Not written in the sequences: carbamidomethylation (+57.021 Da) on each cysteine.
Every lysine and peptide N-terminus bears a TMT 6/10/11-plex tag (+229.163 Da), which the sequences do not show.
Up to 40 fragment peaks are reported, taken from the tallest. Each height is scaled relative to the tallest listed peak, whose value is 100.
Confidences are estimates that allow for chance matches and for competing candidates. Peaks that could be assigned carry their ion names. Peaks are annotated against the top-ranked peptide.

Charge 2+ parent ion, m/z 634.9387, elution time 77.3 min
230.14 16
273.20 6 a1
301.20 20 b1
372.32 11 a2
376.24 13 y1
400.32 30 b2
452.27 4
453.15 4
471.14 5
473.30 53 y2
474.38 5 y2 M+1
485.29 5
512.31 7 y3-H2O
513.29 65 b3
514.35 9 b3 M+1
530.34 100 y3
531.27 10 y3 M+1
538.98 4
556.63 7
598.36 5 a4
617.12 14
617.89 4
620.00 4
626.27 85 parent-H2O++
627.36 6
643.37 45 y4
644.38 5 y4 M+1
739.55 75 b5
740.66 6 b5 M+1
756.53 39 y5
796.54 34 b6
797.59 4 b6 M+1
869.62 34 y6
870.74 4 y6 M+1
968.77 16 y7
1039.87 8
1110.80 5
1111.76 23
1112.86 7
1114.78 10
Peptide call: AVLILGPK
ID confidence: 0.99
Close rivals: n/a
Modifications: only the fixed ones | Formula: C55[13C]8H111N11[15N]2O13 | Calculated monoisotopic mass: 1267.8633 Da | Error: -0.4 ppm | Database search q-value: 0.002 | Taxon: Homo sapiens | Neutral mass: 1267.863 Da | Specificity: one end was not made by the enzyme

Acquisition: This one is from Homo sapiens. Sample conditions: material: bronchoalveolar lavage fluid supernatant; mixed groups: active TB pretreatment and end of treatment in one TMT set; extract: albumin and IgG depleted, C18 StageTip fractionated peptides; fraction: fraction 10. Digestion: trypsin. Mass spectrometer: Orbitrap Fusion Lumos. Fragmentation method: CID. Fragment m/z values are accurate only to about 0.5.